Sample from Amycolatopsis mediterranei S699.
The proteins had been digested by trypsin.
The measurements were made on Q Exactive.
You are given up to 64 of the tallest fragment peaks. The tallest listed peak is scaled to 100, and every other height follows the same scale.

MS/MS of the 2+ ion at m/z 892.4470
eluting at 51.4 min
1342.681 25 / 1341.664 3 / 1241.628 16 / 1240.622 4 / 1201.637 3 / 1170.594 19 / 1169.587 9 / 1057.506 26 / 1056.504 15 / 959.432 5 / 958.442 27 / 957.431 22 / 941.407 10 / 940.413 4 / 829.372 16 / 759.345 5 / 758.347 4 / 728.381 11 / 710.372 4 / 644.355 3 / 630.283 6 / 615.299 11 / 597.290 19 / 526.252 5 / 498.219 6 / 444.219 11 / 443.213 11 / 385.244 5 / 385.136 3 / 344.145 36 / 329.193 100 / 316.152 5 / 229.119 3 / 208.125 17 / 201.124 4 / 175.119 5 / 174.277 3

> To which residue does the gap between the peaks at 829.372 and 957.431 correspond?
A residue mass of 128.059, that of glutamine (Q), matches the observed gap of 128.059.

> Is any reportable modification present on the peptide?
No modification to report.

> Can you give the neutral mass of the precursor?
Subtract 1.00728 from the m/z and multiply the result by 2: 1782.879 Da.

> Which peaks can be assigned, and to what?
y1+ = 175.119, y3+ = 329.193, y4+ = 444.219, y6+ = 630.283, y7+ = 758.347, y8+ = 829.372, y9+ = 957.431, y10+ = 1056.504, y11+ = 1169.587, y12+ = 1240.622, y13+ = 1341.664, b3+ = 344.145, b4+ = 443.213, b6+ = 615.299, b7+ = 728.381, y9-NH3+ = 940.413, b5-H2O+ = 526.252, b6-H2O+ = 597.290, b7-H2O+ = 710.372, a3+ = 316.152, int. VT = 201.124, int. DL = 229.119, int. DDPG = 385.136, int. LVTA = 385.244

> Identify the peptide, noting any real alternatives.
DDLVTALVQAQADDPGR (0.99)